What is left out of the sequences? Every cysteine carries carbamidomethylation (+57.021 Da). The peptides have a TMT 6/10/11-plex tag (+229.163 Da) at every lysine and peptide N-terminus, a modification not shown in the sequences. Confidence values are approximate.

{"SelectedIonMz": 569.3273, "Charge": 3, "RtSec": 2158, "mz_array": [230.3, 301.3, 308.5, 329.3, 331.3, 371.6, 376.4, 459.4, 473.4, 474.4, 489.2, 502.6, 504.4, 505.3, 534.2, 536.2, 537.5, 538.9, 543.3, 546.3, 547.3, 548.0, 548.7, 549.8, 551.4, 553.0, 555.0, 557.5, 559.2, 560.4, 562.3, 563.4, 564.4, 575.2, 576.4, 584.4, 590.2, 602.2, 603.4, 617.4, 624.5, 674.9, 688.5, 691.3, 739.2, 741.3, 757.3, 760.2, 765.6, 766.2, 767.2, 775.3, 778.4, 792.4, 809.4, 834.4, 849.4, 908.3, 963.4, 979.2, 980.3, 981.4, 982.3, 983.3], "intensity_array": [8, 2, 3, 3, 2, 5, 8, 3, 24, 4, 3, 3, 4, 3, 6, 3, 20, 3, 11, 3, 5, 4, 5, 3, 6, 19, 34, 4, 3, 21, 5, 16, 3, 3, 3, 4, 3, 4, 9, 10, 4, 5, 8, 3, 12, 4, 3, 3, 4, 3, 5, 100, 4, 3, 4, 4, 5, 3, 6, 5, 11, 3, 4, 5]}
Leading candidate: TQMTSAVREPK (prob. 0.99)
Mods: only the fixed ones; Elemental formula: C67[13C]8H130N18[15N]2O22S; Calculated monoisotopic mass: 1704.9598 Da; Matched intensity: 26%; Species: Homo sapiens; Measured neutral mass: 1704.960 Da; Residues the ladder does not order: V7-R8
Ion assignments: 376.4 = y1, 473.4 = y2, 624.5 = y9²⁺, 688.5 = y10²⁺, 331.3 = b1, 459.4 = b2, 230.3 = b2²⁺, 590.2 = b3, 691.3 = b4, 778.4 = b5, 849.4 = b6, 553.0 = b8²⁺, 617.4 = b9²⁺, 584.4 = y3-H2O, 562.3 = a3, 563.4 = precursor-H2O³⁺, 474.4 = y2 iso1

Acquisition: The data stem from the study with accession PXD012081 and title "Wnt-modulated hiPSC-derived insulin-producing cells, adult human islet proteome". Material from Homo sapiens was analysed. The study tests whether modulating Wnt signalling (WNT3A, WNT4, WNT5A, WNT5B, WNT5A plus WNT5B, or the tankyrase inhibitor G007-LK) helps hiPSC-derived stage 7 insulin-producing cells mature toward adult human islets. Cells from three hiPSC lines at stages S6, S7 day 7, S7 day 14 and Wnt-modulated S7 cells, together with pooled adult human islets, were compared by TMT 11-plex global proteomics. Each LC-MS run is one basic-pH fraction of a multiplexed pool, so each run holds all conditions. Recorded for this sample: run type: fraction series; material: hiPSC-derived pancreatic endocrine cells and adult pancreatic islets (mixed in TMT pool); extract: basic pH reversed-phase peptide fraction. Cleaved with trypsin. Instrument and fragmentation method: Orbitrap Fusion, CID. Fragments were measured at unit resolution, so match them within 0.5 m/z.